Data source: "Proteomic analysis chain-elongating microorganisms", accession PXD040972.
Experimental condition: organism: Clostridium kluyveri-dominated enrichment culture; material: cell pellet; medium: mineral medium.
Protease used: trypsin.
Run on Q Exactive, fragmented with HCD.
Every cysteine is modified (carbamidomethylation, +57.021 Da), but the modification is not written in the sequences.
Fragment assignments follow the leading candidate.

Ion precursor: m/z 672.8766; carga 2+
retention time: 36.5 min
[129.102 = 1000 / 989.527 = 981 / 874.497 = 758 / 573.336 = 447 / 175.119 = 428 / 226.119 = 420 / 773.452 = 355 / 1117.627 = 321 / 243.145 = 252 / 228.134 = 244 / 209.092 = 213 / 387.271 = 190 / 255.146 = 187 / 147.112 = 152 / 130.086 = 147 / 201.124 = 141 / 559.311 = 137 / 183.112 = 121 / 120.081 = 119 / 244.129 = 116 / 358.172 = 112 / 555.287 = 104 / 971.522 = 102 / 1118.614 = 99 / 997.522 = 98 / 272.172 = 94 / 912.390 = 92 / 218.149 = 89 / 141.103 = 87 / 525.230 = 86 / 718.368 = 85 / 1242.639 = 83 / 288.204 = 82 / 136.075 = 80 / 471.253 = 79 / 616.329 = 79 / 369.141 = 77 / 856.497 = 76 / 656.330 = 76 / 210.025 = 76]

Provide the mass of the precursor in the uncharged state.
The value is 1343.739 Da, the product of (m/z − 1.00728) and 2.

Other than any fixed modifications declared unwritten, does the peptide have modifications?
None to report.

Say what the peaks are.
175.119 y1 +R, 288.204 y2 +I, 387.271 y3 +V, 573.336 y5 +GE, 773.452 y7 +TV, 874.497 y8 +T, 989.527 y9 +D, 1117.627 y10 +K, 559.311 y10(2+), 616.329 y11(2+) +N, 228.134 b2 +IN, 471.253 b4 +KD, 856.497 y8-18, 971.522 y9-18, 656.330 b6-17, 183.112 TV-18 internal, 201.124 TV internal, 243.145 NK internal, 244.129 KD internal, 358.172 NKD internal

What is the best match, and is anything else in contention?
INKDTTVGEVIR (0.99)

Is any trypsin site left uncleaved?
missed=1; after K3.

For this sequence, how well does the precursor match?
Calculated m/z 672.8777 implies an error of -1.7 ppm.

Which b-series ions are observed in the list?
b2 and b4.

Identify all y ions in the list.
y1, y2, y3, y5, y7, y8, y9, y10 and y11.